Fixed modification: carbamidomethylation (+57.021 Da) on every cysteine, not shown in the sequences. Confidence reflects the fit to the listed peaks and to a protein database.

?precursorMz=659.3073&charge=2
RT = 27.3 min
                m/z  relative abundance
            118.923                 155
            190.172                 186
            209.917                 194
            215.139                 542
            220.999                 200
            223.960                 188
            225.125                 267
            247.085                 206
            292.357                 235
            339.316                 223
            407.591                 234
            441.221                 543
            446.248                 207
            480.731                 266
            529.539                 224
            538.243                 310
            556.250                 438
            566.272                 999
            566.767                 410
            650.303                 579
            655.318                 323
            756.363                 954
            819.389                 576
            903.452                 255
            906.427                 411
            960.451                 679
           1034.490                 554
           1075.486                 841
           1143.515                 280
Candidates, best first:
1. ELDGFTVDHQ[+0.9840]R 95%
Modifications: deamidation on Q10 | Calculated mass: 1316.5997 Da | Backbone bonds with an ion: 7 of 10 | Protein match: Dihydrolipoyl dehydrogenase (pdhD1, A0A0D8FUU0) | Taxon: Ferrimicrobium acidiphilum
Ions assigned: 441.22 is y3; 556.25 is y4; 655.32 is y5; 756.36 is y6; 960.45 is y8; 480.73 is y8^2+; 1075.49 is y9; 538.24 is y9^2+; 1143.52 is b10; 225.13 is b2-H2O; 215.14 is a2; 650.30 is parent-H2O^2+

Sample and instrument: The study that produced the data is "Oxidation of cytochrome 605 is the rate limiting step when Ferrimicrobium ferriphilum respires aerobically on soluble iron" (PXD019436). The analysed material came from Ferrimicrobium acidiphilum DSM 19497. Experimental condition: strain: DSM 19497; material: cells. The digestion used trypsin. The fragmentation method was HCD, and the measurements were made on Orbitrap Fusion.